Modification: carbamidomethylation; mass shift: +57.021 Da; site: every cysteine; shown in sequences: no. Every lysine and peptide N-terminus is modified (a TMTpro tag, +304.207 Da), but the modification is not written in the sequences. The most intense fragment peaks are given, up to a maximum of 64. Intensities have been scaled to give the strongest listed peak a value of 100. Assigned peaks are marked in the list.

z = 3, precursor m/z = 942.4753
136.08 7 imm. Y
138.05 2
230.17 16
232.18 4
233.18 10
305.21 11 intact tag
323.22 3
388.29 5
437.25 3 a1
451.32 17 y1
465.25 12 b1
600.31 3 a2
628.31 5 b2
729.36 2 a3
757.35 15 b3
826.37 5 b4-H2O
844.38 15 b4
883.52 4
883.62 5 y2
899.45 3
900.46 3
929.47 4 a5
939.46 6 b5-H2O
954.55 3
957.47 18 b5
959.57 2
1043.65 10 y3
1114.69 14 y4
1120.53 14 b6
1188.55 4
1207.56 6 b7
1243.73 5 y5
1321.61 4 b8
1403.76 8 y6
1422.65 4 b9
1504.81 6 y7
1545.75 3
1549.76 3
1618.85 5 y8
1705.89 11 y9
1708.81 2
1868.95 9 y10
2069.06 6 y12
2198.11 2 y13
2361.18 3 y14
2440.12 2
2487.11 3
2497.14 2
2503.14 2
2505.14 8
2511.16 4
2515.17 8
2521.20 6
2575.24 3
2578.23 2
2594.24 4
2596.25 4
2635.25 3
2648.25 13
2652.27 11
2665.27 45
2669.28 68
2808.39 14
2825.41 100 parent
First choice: CYESLYSNTCEACKK - 99%
Modified residues: only the fixed ones | Elemental formula: C102[13C]21H196N24[15N]6O38S3 | Explained intensity: 55% | Backbone bonds with an ion: 14 of 14 | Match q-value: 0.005 | Source protein: Four and a half LIM domains protein 2 (FHL2, A0A9F2R1F9) | Position in protein: 31-45 | Measured neutral mass: 2824.404 Da | Residues the ladder does not order: none

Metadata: Species of origin: Python bivittatus. The sample: material: heart ventricle tissue; mixed: pooled feeding timepoints (TMT multiplex). The protease used was trypsin. What were the spectra measured on? Q Exactive HF-X. Fragment m/z values are singly charged equivalents where a charge could be assigned, and as recorded otherwise.